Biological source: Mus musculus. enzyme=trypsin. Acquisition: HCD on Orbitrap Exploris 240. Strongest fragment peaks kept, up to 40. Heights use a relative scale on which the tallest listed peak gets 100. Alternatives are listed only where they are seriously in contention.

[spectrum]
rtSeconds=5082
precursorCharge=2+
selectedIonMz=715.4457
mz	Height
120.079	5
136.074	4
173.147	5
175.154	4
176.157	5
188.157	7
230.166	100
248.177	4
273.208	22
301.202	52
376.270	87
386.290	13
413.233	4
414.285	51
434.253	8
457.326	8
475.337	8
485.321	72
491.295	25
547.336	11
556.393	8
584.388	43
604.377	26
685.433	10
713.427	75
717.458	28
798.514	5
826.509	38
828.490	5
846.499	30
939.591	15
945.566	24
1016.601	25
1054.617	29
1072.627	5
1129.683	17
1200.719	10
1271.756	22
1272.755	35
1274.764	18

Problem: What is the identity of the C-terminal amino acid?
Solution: K = lysine.

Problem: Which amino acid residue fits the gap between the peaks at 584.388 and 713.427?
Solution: The step is 129.039; glutamate (E) has residue mass 129.043 and matches it.

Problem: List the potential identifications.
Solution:
1) (+229.16)-ALAVELLDK(+229.16), probability 99%

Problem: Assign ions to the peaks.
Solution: cleaved tag at 230.166; y1 at 376.270; b5 at 713.427; b3 at 485.321; b1 at 301.202; b2 at 414.285; b4 at 584.388; b6 at 826.509; y5 at 846.499; b8 at 1054.617; y4 at 717.458; y3 at 604.377; y2 at 491.295; y7 at 1016.601; y6 at 945.566; a1 at 273.208; y8 at 1129.683; b7 at 939.591; a2 at 386.290; a5 at 685.433; a3 at 457.326; a4 at 556.393; y5-H2O at 828.490; a6 at 798.514; internal LAVE at 413.233

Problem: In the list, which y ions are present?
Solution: y1, y2, y3, y4, y5, y6, y7 and y8.

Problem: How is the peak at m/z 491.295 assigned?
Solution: The ion y2 gives the peak at m/z 491.295; it corresponds to the last 2 residues (DK), charge 1+.

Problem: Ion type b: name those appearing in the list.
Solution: b1, b2, b3, b4, b5, b6, b7 and b8.

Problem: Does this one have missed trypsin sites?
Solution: None.